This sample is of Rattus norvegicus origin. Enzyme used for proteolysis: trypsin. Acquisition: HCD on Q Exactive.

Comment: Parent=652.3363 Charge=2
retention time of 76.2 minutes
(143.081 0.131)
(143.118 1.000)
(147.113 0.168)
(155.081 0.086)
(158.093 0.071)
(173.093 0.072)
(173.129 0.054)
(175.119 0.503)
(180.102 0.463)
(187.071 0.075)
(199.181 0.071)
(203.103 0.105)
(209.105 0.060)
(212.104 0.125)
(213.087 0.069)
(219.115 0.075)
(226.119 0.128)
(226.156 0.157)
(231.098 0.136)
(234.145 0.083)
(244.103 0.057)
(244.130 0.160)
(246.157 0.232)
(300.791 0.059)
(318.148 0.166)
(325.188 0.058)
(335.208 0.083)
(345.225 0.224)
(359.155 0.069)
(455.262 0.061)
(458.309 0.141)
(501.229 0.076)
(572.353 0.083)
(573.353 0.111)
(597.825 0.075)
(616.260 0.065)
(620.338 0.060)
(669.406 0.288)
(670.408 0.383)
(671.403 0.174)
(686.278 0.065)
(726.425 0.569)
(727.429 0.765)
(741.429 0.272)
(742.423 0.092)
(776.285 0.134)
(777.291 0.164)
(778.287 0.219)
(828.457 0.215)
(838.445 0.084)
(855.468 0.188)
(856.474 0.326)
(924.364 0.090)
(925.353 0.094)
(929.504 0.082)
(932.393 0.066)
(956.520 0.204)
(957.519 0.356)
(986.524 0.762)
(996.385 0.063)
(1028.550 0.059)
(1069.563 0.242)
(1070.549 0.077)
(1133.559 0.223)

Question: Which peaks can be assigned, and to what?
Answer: y1 +R at 175.119 | y6 at 741.429 | y7 +S at 828.457 | y8 +T at 929.504 | y9 +G at 986.524 | y10 +M(ox) at 1133.559 | b2 +(cam)-IM(ox) at 318.148 | y1-NH3 at 158.093 | y10-CH4SO at 1069.563 | a1 at 143.118 | precursor-CH4SO++ at 620.338

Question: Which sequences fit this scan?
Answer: (cam)-IM(ox)GTSPLQIDR
Confidence: 85%
Alternative assignments: something else (15%)

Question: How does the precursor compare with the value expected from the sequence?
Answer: Theoretical m/z = 652.3374, thus error = -1.6 ppm.